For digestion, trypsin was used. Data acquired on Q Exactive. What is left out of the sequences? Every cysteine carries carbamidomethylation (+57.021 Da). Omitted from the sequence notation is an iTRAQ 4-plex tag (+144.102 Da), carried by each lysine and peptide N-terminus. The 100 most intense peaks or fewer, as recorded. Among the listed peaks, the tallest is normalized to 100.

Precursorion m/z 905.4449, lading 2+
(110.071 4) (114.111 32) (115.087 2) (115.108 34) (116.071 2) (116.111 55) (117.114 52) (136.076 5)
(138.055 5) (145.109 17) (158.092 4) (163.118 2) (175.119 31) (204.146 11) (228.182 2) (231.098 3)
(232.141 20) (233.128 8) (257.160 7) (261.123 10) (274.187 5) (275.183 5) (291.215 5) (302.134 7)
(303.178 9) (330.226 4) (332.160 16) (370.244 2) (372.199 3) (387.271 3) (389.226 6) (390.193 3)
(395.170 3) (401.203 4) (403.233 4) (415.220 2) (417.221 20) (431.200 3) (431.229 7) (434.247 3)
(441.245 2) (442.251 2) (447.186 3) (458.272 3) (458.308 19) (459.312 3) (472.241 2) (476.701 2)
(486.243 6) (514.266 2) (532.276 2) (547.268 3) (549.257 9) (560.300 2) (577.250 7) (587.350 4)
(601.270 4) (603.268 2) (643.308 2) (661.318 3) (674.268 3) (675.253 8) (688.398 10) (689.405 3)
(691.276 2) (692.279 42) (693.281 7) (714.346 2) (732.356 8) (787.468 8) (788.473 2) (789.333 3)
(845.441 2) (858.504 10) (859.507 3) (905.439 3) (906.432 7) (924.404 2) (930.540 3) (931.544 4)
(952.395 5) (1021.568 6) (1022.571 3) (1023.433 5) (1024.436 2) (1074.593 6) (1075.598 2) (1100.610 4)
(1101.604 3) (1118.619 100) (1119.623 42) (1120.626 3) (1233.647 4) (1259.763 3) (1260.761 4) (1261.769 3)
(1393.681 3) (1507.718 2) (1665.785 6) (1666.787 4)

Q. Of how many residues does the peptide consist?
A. 15 residues long.

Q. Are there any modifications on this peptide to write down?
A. Nope.

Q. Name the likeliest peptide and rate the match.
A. SANCDPYAVTEAIVR
Confidence: 99%
Not ruled out: none

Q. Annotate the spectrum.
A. y10 = 1118.619 | tag reporter = 116.111 | tag reporter = 117.114 | y10 iso1 = 1119.623 | b5 = 692.279 | tag reporter = 115.108 | tag reporter = 114.111 | y1 = 175.119 | b3 = 417.221 | b1 = 232.141 | y4 = 458.308 | intact tag = 145.109 | internal PYA = 332.160 | a1 = 204.146 | y6 = 688.398 | y8 = 858.504 | internal PY = 261.123 | a4 = 549.257 | b2 = 303.178 | b5-NH3 = 675.253 | y7 = 787.468 | internal PY-CO = 233.128 | b5 iso1 = 693.281 | internal TEA = 302.134 | b4 = 577.250 | internal PYAV = 431.229 | y2-NH3 = 257.160 | a3 = 389.226 | y9 = 1021.568 | b8 = 1023.433 | y2 = 274.187 | imm. Y = 136.076 | b7 = 952.395 | a2 = 275.183 | y1-NH3 = 158.092 | y11 = 1233.647 | internal AVTE = 401.203 | y5 = 587.350 | y10-H2O = 1100.610 | internal TE = 231.098 | b5-H2O = 674.268 | y6 iso1 = 689.405 | internal PYAVTE = 661.318 | y10-H2O iso1 = 1101.604 | y4 iso1 = 459.312 | b6 = 789.333 | y10 iso2 = 1120.626 | y3 = 387.271 | y12 = 1393.681 | y8 iso1 = 859.507 | internal DPYA = 447.186 | y9 iso1 = 1022.571 | internal PYAVT = 532.276 | internal TEAI = 415.220 | y13 = 1507.718 | b8 iso1 = 1024.436 | y7 iso1 = 788.473 | a7 = 924.404 | y3-NH3 = 370.244

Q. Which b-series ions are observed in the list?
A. b1, b2, b3, b4, b5, b6, b7 and b8.

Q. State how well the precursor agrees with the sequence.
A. Theoretical m/z 905.4497; mass error -5.3 ppm.

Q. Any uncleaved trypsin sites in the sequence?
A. Zero.

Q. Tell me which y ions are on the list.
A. y1, y2, y3, y4, y5, y6, y7, y8, y9, y10, y11, y12 and y13.